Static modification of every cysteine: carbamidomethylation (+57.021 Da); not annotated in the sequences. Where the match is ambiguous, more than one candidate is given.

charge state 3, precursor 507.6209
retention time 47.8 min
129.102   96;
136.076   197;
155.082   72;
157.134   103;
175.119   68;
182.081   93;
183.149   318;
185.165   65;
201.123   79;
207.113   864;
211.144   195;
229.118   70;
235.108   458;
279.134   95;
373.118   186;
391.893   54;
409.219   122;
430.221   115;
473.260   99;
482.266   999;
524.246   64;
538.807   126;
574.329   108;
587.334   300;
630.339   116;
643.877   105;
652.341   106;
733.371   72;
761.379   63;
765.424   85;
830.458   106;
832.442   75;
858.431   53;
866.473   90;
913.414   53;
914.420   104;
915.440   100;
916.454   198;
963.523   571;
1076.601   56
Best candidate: SFLPLPTIKDAYR [confident]
Mods: none | Chemical formula: C72H113N17O19 | Explained intensity: 71% | Bond coverage: 10 of 12 | From protein: Basement membrane-specific heparan sulfate proteoglycan core protein (HSPG2, P98160) | Location: 3672-3684 | Taxon: Homo sapiens | Residues the ladder does not order: S1-F2, A11-Y12
Assigned peaks:
Y immonium	136.076
y1	175.119
int(LP-CO)	183.149
a2	207.113
int(LP)	211.144
b2	235.108
y10+++	391.893
y3	409.219
y8-H2O++	473.260
y8++	482.266
y4	524.246
y9++	538.807
y10++	587.334
y11++	643.877
y5	652.341
y6	765.424
y7	866.473
y8	963.523
y9	1076.601

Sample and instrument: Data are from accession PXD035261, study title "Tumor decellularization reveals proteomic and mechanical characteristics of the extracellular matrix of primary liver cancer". The sample analysed here came from Homo sapiens. Proteins were cut into peptides with trypsin. Mass spectrometer Orbitrap Fusion Lumos, fragmentation HCD.